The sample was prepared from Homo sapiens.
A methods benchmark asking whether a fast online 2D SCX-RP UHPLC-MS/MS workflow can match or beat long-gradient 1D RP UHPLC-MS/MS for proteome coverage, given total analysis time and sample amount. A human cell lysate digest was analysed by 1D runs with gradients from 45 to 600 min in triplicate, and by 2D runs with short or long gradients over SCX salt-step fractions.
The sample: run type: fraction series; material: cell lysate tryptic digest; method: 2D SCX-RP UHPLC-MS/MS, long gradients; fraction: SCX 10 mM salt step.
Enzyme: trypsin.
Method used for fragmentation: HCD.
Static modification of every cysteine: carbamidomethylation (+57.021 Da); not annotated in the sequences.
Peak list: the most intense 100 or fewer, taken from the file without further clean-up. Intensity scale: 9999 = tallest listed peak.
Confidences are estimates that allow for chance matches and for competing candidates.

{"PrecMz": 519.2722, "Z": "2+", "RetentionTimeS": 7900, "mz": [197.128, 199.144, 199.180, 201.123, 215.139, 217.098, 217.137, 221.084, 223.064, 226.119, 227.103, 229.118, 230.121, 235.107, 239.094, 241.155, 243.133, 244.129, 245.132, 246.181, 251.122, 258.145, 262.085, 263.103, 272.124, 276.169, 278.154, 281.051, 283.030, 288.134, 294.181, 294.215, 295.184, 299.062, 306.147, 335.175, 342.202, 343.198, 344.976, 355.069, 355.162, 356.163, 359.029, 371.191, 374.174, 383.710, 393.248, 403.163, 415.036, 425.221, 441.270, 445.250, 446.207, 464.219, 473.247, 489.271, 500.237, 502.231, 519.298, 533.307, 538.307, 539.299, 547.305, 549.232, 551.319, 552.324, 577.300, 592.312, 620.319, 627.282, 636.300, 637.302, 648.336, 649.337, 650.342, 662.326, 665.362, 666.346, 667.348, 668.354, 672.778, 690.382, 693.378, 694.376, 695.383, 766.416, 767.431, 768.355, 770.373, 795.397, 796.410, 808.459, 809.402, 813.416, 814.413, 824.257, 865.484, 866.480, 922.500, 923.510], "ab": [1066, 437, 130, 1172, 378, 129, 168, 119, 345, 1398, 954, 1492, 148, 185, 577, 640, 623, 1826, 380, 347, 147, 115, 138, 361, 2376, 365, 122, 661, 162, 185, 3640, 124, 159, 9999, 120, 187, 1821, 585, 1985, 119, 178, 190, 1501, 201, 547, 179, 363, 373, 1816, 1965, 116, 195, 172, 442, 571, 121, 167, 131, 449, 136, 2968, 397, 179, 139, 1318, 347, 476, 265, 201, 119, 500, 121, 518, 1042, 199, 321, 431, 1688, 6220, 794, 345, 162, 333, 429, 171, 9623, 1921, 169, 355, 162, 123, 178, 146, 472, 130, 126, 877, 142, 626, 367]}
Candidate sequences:
- N(deam)GVVELMFK [almost certain, 99%]
PTMs: deamidation on N1; Chemical formula: C47H76N10O14S; Mass error: +3.4 ppm; Matched intensity: 52%; Precursor neutral mass: 1036.530 Da; Order taken from the database: F8-K9
Marked peaks:
ion	m/z
int VV	199.144
int VE-CO	201.123
int EL-CO	215.139
int LM-CO	217.137
int VE	229.118
int VE isotope	230.121
int EL	243.133
a3	244.129
int LM	245.132
b3	272.124
y2-H2O	276.169
y2	294.181
y2 isotope	295.184
int VEL	342.202
a4	343.198
int ELM-H2O	356.163
b4	371.191
int ELM	374.174
y6²⁺	383.710
y3	425.221
int VVEL	441.270
b5	500.237
y4	538.307
y5-H2O	649.337
y5-H2O isotope	650.342
y5	667.348
y5 isotope	668.354
y6	766.416
y7	865.484
y7 isotope	866.480
y8	922.500
y8 isotope	923.510